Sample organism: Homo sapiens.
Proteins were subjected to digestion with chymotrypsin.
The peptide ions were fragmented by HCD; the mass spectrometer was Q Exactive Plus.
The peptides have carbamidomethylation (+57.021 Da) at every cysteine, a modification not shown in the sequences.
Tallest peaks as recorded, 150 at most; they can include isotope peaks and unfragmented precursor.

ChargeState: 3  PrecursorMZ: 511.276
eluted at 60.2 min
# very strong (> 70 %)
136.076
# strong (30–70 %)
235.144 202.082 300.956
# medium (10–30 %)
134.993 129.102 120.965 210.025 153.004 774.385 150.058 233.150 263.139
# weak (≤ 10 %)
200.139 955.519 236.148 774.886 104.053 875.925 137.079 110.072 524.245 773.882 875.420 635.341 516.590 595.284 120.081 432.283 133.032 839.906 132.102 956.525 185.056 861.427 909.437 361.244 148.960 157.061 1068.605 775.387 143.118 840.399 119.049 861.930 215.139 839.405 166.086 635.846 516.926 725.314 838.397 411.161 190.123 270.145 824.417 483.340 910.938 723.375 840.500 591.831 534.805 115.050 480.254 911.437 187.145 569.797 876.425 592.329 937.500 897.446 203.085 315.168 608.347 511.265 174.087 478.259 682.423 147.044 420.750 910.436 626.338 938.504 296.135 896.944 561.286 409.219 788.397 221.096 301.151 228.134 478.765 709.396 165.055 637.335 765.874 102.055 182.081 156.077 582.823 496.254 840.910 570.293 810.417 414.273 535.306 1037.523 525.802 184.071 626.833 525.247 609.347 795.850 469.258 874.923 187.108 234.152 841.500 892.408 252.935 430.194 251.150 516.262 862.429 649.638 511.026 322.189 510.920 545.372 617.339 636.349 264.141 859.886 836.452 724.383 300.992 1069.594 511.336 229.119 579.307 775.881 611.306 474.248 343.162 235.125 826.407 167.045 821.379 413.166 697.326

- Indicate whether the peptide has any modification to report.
  No modifications to list.

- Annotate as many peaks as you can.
  132.102 y1 | 233.150 y2 | 361.244 y3 | 432.283 y4 | 545.372 y5 | 682.423 y6 | 840.500 y8 | 420.750 y8^2 | 955.519 y9 | 478.259 y9^2 | 1068.605 y10 | 534.805 y10^2 | 591.831 y11^2 | 635.341 y12^2 | 263.139 b2 | 215.139 y2-H2O | 414.273 y4-H2O | 937.500 y9-H2O | 469.258 y9-H2O^2 | 525.802 y10-H2O^2 | 582.823 y11-H2O^2 | 626.338 y12-H2O^2 | 235.144 a2 | 174.087 internal-SN-CO | 184.071 internal-SN-H2O | 187.108 internal-VS | 200.139 internal-AK | 202.082 internal-SN | 228.134 internal-NI | 229.119 internal-ID | 251.150 internal-HI | 296.135 internal-GTH | 301.151 internal-VSN | 315.168 internal-SNI | 322.189 internal-HIA | 343.162 internal-NID | 409.219 internal-GTHI | 411.161 internal-DGTH | 430.194 internal-SNID | 110.072 imm(H) | 136.076 imm(Y) | 137.079 imm(Y) M+1 | 203.085 internal-SN M+1 | 234.152 y2 M+1 | 236.148 a2 M+1 | 264.141 b2 M+1 | 478.765 y9^2 M+1 | 535.306 y10^2 M+1 | 592.329 y11^2 M+1 | 635.846 y12^2 M+1 | 636.349 y12^2 M+2 | 841.500 y8 M+1 | 938.504 y9-H2O M+1 | 956.525 y9 M+1

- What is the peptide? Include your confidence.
  * YVSNIDGTHIAKTL, probability 99%

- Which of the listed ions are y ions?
  y1, y2, y3, y4, y5, y6, y8, y9, y10, y11 and y12.